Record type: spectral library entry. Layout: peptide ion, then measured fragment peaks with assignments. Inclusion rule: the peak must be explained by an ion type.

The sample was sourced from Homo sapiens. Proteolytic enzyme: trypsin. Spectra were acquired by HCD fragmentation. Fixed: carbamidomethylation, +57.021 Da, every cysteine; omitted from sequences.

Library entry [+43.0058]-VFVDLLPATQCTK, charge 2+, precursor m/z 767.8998
143.08 44 b1
227.17 27 LL internal
229.12 31 DL internal
290.15 389 b2
342.20 159 DLL internal
362.17 293 FVD internal
389.22 138 b3
408.19 40 y3
475.26 33 FVDL internal
504.24 370 b4
617.33 122 b5
637.30 78 y5
787.38 38 y7-H2O
805.39 999 y7
918.47 216 y8
1146.58 113 y10
Est. probability: 99%

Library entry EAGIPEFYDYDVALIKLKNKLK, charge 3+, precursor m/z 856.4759
120.08 174 imm(F)
129.10 127 y1-H2O
136.08 187 imm(Y)
143.12 284 GI-CO internal
147.11 38 y1
171.11 39 GI internal
173.09 70 a2
183.08 410 b2-H2O
199.11 242 PE-CO internal
199.18 86 LI-CO internal
201.09 76 b2
227.10 483 PE internal
227.18 42 LI internal
240.10 112 b3-H2O
258.11 614 b3
343.20 379 a4
371.19 89 b4
374.17 278 PEF internal
388.29 35 y3
502.34 96 y4
537.23 86 PEFY internal
630.43 79 y5
652.26 288 PEFYD internal
743.51 122 y6
815.33 38 PEFYDY internal
871.60 152 y7
912.53 114 y15²⁺
969.51 35 b17²⁺
984.69 79 y8
986.06 216 y16²⁺
1050.61 127 y17²⁺
1090.10 92 y18-H2O²⁺
1090.61 151 y18-NH3²⁺
1097.78 88 y9
1099.12 999 y18²⁺
1168.81 144 y10
1267.88 90 y11
1382.90 38 y12
1545.97 83 y13
Est. probability: 99%

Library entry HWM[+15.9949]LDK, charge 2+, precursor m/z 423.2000
110.07 999 imm(H)
129.10 543 y1-H2O
130.09 330 y1-NH3
147.11 434 y1
159.09 63 imm(W)
244.13 24 y2-H2O
262.14 251 y2
296.15 267 a2
324.15 422 b2
334.12 118 WM[+15.9949] internal
375.22 138 y3
391.20 970 prec-CH4SO²⁺
407.18 76 b3-CH4SO
414.20 69 prec-H2O²⁺
453.17 124 b3-H2O
458.26 160 y4-CH4SO
471.18 162 b3
522.26 94 y4
556.27 28 a4
562.23 60 WM[+15.9949]LD internal
584.27 99 b4
635.29 251 b5-CH4SO
644.34 350 y5-CH4SO
690.32 27 y5-H2O
699.29 212 b5
708.34 307 y5
Est. probability: 90%